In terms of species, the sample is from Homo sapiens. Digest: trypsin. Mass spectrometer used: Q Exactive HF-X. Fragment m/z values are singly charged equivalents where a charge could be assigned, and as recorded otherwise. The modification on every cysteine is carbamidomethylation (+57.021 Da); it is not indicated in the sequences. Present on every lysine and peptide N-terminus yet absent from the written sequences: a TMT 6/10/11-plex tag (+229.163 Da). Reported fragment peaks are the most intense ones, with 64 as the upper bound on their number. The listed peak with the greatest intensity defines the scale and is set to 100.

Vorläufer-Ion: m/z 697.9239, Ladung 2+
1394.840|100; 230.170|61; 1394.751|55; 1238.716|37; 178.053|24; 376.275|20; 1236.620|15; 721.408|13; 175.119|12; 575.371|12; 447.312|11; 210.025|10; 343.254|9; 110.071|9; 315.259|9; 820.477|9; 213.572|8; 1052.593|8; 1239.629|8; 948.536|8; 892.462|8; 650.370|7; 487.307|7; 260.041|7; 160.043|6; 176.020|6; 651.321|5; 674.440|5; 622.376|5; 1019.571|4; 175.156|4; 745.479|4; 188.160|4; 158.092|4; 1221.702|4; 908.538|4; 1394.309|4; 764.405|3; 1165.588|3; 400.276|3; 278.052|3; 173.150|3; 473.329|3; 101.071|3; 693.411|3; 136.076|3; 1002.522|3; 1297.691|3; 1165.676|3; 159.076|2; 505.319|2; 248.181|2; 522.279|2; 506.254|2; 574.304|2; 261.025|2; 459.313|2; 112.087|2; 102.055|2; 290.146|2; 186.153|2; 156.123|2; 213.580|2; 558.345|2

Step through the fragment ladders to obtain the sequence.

The precursor at m/z 697.9239 with charge 2+ has a neutral mass of 1393.833 Da.

y series, reading in from the C-terminus, initial value water plus a proton (19.018):
y1 376.275: +357.257 = K(+229.16)
y2 447.312: +71.037 = A
y3 575.371: +128.059 = Q
y4 674.440: +99.069 = V
y5 745.479: +71.039 = A
y6 908.538: +163.059 = Y
y8 1052.593: +144.055 = possibly G + S
Spacing between the final y ion and MH+: 342.25 = L/I with the terminal +229.16

The b series is read from the N-terminus and starts from a proton (1.007):
b1 343.254: +342.247 = L/I with the terminal +229.16
b2 400.276: +57.022 = G
b3 487.307: +87.031 = S
b4 650.370: +163.063 = Y
b5 721.408: +71.038 = A
b6 820.477: +99.069 = V
b7 948.536: +128.059 = Q
b8 1019.571: +71.035 = A
The gap from the last b ion to the whole peptide (MH+, less water) is 357.26, which corresponds to K(+229.16)

Assigned peptide LGSYAVQAK, theoretical mass 1393.833 Da. The mass differences alone cannot distinguish L from I.

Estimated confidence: firm
Ions assigned: 101.071 (Q immonium); 136.076 (Y immonium); 230.170 (whole tag); 315.259 (a1); 343.254 (b1); 376.275 (y1); 400.276 (b2); 447.312 (y2); 459.313 (a3); 487.307 (b3); 558.345 (y3-NH3); 575.371 (y3); 622.376 (a4); 650.370 (b4); 674.440 (y4); 693.411 (a5); 721.408 (b5); 745.479 (y5); 820.477 (b6); 908.538 (y6); 948.536 (b7); 1019.571 (b8); 1052.593 (y8); 1394.840 (p)